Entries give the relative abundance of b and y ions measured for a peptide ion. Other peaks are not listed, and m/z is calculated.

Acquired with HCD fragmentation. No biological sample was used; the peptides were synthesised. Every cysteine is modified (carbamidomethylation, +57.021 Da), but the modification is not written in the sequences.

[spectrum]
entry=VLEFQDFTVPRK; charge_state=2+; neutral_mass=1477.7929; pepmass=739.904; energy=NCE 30
M/Z        Intensity  label
147.113    4.0        y1+
213.160    86.0       b2+
303.214    4.0        y2+
342.202    51.0       b3+
400.267    100.0      y3+
489.271    9.0        b4+
495.772    8.0        y8++
499.335    26.0       y4+
569.306    30.0       y9++
600.383    38.0       y5+
617.329    5.0        b5+
633.828    37.0       y10++
690.370    26.0       y11++
732.356    7.0        b6+
747.451    50.0       y6+
862.478    72.0       y7+
879.425    2.0        b7+
980.472    3.0        b8+
990.537    58.0       y8+
1137.605   53.0       y9+
1266.648   46.0       y10+
1379.732   3.0        y11+

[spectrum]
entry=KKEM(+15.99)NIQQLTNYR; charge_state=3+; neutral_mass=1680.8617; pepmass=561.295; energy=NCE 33
M/Z        Intensity  label
129.102    23.0       b2++
175.119    21.0       y1+
257.197    5.0        b2+
277.140    2.0        y4++
324.163    4.0        b5++
338.182    12.0       y2+
380.705    10.0       b6++
386.240    3.0        b3+
444.734    15.0       b7++
452.225    26.0       y3+
508.763    8.0        b8++
533.275    6.0        b4+
553.273    100.0      y4+
565.305    2.0        b9++
647.318    17.0       b5+
666.357    72.0       y5+
760.402    14.0       b6+
777.391    21.0       y12++
794.416    72.0       y6+
922.474    25.0       y7+
1016.519   3.0        b8+

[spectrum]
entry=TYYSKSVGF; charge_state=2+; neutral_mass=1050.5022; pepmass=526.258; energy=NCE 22
M/Z        Intensity  label
166.086    4.0        y1+
223.108    6.0        y2+
265.118    43.0       b2+
394.203    2.0        y7++
428.182    5.0        b3+
475.735    5.0        y8++
537.303    4.0        y5+
624.335    19.0       y6+
787.398    100.0      y7+
829.409    4.0        b7+
886.430    4.0        b8+
950.462    3.0        y8+

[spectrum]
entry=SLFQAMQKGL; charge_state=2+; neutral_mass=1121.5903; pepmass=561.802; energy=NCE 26
M/Z        Intensity  label
189.123    23.0       y2+
201.123    81.0       b2+
317.218    36.0       y3+
348.192    27.0       b3+
388.210    16.0       y7++
445.277    21.0       y4+
461.744    57.0       y8++
476.250    13.0       b4+
547.287    26.0       b5+
576.317    33.0       y5+
647.354    100.0      y6+
775.413    59.0       y7+
806.387    17.0       b7+
922.482    91.0       y8+
991.503    17.0       b9+

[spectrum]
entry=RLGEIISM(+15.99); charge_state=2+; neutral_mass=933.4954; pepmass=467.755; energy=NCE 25
M/Z        Intensity  label
166.053    38.0       y1+
253.085    85.0       y2+
341.716    1.0        b6++
366.169    6.0        y3+
385.232    2.0        b7++
456.257    7.0        b4+
569.341    27.0       b5+
682.425    100.0      b6+
769.457    35.0       b7+

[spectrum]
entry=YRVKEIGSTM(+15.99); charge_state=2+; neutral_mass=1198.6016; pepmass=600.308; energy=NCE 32
M/Z        Intensity  label
166.053    100.0      y1+
267.101    64.0       y2+
320.172    13.0       b2+
354.133    10.0       y3+
395.235    4.0        b6++
411.154    11.0       y4+
419.240    6.0        b3+
423.745    5.0        b7++
467.261    6.0        b8++
517.785    12.0       b9++
518.776    2.0        y9++
524.238    9.0        y5+
547.335    25.0       b4+
653.281    2.0        y6+
676.378    41.0       b5+
781.376    2.0        y7+
789.462    28.0       b6+
846.483    31.0       b7+
880.444    2.0        y8+
933.515    17.0       b8+
1034.563   11.0       b9+

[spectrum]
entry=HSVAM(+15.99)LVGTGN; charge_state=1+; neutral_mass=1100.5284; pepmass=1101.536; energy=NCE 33
M/Z        Intensity  label
190.082    4.0        y2+
225.098    98.0       b2+
324.167    67.0       b3+
348.151    10.0       y4+
395.204    100.0      b4+
447.220    16.0       y5+
542.239    88.0       b5+
560.304    6.0        y6+
655.323    96.0       b6+
754.392    71.0       b7+
811.413    13.0       b8+
912.461    10.0       b9+
969.482    7.0        b10+

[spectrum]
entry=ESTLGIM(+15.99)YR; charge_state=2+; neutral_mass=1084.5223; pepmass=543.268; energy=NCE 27
M/Z        Intensity  label
175.119    3.0        y1+
217.082    4.0        b2+
318.130    7.0        b3+
338.182    6.0        y2+
384.707    10.0       y6++
431.214    1.0        b4+
435.231    3.0        y7++
485.218    22.0       y3+
598.302    14.0       y4+
655.323    100.0      y5+
768.407    18.0       y6+
869.455    11.0       y7+
956.487    1.0        y8+

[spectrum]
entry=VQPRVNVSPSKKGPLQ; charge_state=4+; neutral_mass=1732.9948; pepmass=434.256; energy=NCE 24
M/Z        Intensity  label
147.076    3.0        y1+
228.134    9.0        b2+
427.758    3.0        y8++
502.963    100.0      y14+++
545.649    10.0       y15+++
854.509    3.0        y8+

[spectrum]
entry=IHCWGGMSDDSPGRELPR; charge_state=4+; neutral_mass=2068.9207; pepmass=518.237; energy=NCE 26
M/Z        Intensity  label
175.119    1.0        y1+
251.150    4.0        b2+
327.644    2.0        b5++
356.155    3.0        b6++
385.256    1.0        y3+
410.202    5.0        y11+++
411.181    3.0        b3+
412.741    7.0        y7++
421.675    2.0        b7++
453.882    2.0        y12+++
456.257    20.0       y8++
465.191    2.0        b8++
513.770    29.0       y9++
571.283    33.0       y10++
614.799    100.0      y11++
654.282    3.0        b5+
680.320    10.0       y12++
708.830    8.0        y13++
711.303    28.0       b6+
737.341    3.0        y14++
842.344    7.0        b7+
843.343    4.0        b15++

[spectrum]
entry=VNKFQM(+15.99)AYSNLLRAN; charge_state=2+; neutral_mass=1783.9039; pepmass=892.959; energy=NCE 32
M/Z        Intensity  label
133.061    13.0       y1+
214.119    35.9       b2+
342.214    29.3       b3+
360.199    33.7       y3+
418.210    12.0       b7++
473.283    23.9       y4+
489.282    80.4       b4+
586.367    17.4       y5+
617.341    17.4       b5+
786.404    73.9       y13++
787.442    69.6       y7+
791.414    20.7       b13++
835.413    21.7       b7+
843.425    29.3       y14++
950.505    71.7       y8+
1021.543   100.0      y9+
1168.578   43.5       y10+
1296.636   69.6       y11+
1443.705   35.9       y12+

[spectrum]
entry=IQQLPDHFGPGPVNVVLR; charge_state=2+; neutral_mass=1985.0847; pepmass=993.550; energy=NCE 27
M/Z        Intensity  label
175.119    23.0       y1+
242.150    39.0       b2+
288.203    11.0       y2+
370.208    95.0       b3+
387.271    7.0        y3+
483.293    37.0       b4+
580.345    3.0        b5+
600.383    9.0        y5+
646.367    12.0       y12++
695.372    5.0        b6+
752.407    96.0       y14++
796.504    8.0        y7+
800.418    4.0        b15++
808.949    37.0       y15++
832.431    28.0       b7+
872.978    27.0       y16++
937.008    8.0        y17++
950.578    35.0       y9+
979.500    47.0       b8+
1007.600   96.0       y10+
1036.521   25.0       b9+
1154.668   35.0       y11+
1190.595   4.0        b11+
1291.727   30.0       y12+
1386.716   5.0        b13+
1406.754   7.0        y13+
1503.807   100.0      y14+
1599.828   4.0        b15+
1616.891   7.0        y15+
1698.896   4.0        b16+
1744.949   3.0        y16+
1811.980   6.0        b17+

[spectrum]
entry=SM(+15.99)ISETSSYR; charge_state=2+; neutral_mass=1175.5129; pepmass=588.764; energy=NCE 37
M/Z        Intensity  label
175.119    17.0       y1+
235.075    76.0       b2+
338.182    4.0        y2+
348.159    6.0        b3+
425.214    5.0        y3+
435.191    2.0        b4+
512.246    12.0       y4+
613.294    39.0       y5+
742.337    29.0       y6+
829.369    100.0      y7+
942.453    79.0       y8+